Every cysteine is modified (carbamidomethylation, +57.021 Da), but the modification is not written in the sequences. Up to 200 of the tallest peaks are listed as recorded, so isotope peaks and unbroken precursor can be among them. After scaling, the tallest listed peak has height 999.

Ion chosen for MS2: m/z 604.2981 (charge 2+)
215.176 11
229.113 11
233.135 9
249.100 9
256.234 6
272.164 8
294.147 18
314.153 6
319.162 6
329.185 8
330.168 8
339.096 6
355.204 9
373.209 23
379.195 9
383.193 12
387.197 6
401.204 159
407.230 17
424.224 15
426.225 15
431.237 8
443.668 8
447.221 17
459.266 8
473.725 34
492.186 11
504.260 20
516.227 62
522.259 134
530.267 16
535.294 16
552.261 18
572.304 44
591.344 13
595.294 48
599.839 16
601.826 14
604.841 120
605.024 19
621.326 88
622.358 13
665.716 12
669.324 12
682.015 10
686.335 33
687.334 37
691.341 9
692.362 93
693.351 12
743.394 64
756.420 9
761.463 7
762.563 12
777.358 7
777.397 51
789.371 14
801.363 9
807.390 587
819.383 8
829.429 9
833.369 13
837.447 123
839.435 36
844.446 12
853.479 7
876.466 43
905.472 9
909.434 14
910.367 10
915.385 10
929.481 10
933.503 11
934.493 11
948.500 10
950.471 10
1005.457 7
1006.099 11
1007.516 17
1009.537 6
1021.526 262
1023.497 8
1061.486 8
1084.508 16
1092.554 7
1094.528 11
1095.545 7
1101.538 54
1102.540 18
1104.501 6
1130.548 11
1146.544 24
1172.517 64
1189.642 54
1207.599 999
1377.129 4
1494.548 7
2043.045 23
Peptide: DAK[hydroxyisobutyryl]DAVDLM[Oxidation]K
Reliability: fairly high, 90%
PTMs: hydroxyisobutyrylation on K3 and oxidation on M9 | Molecular formula: C50H86N12O20S | Calculated mass: 1206.5802 Da | Mass error: +1.2 ppm | Bond coverage: 9 of 9 | Taxon: Mus musculus | Precursor neutral mass: 1206.582 Da
What each peak is: 294.15 [y2]; 330.17 [internal K[hydroxyisobutyryl]D]; 373.21 [a3]; 383.19 [b3-H2O]; 401.20 [b3]; 407.23 [y3]; 516.23 [b4]; 522.26 [y4]; 595.29 [precursor-H2O++]; 621.33 [y5]; 686.34 [b6]; 692.36 [y6]; 743.39 [y7-CH4SO]; 789.37 [y7-H2O]; 801.36 [b7]; 807.39 [y7]; 1021.53 [y8]; 1061.49 [b9]; 1092.55 [y9]

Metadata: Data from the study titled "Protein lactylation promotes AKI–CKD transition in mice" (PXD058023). The origin of the sample is Mus musculus. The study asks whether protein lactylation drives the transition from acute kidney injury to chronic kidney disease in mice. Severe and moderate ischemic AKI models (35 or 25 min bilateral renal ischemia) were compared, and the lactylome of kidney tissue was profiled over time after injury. Sample details: material: kidney. The protein sample was treated with trypsin for digestion. Run on timsTOF Pro. Where isotope peaks gave a fragment's charge, it was converted to its singly charged m/z.